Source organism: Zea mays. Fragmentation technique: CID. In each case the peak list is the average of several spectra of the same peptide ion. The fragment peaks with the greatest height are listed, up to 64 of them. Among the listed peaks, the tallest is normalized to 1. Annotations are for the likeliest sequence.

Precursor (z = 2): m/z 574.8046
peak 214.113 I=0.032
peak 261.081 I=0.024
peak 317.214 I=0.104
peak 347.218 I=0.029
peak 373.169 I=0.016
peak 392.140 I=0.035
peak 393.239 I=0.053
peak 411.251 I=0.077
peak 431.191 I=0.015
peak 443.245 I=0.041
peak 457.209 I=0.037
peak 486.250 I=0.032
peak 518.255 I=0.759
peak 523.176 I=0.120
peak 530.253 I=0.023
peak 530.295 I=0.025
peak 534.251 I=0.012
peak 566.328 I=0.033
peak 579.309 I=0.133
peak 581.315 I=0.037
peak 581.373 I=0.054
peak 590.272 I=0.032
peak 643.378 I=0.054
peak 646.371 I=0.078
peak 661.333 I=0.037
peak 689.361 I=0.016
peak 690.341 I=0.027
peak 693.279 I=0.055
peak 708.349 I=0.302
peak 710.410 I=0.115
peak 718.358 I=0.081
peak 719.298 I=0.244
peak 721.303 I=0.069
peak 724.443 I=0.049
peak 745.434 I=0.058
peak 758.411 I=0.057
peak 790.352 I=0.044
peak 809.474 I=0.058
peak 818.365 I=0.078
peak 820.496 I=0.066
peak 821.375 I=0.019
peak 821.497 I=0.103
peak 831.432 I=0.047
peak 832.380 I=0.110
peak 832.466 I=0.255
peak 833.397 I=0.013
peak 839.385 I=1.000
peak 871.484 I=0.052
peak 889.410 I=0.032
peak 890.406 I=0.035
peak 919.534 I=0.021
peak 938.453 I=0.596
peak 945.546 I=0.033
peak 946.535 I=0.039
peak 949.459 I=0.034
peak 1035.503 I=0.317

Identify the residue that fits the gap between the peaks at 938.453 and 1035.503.
A residue mass of 97.053, that of proline (P), matches the observed gap of 97.050.

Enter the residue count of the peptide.
Peptide length = 10 residues.

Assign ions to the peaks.
839.385 is y(7) | 518.255 is y(9) 2+ | 938.453 is y(8) | 1035.503 is y(9) | 708.349 is y(6) | 719.298 is int(PVMEFD) | 579.309 is y(5) | 523.176 is int(MEFD) | 832.380 is b(7) | 317.214 is y(3) | 457.209 is int(PVME) | 392.140 is int(EFD) | 690.341 is y(6)-H2O | 821.375 is y(7)-H2O

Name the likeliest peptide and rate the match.
IPVMEFDVAK
ID confidence: 99%
Also possible: nothing close

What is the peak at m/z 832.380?
The peak at m/z 832.380 comes from b(7), that is, the first 7 residues (IPVMEFD), charge 1+.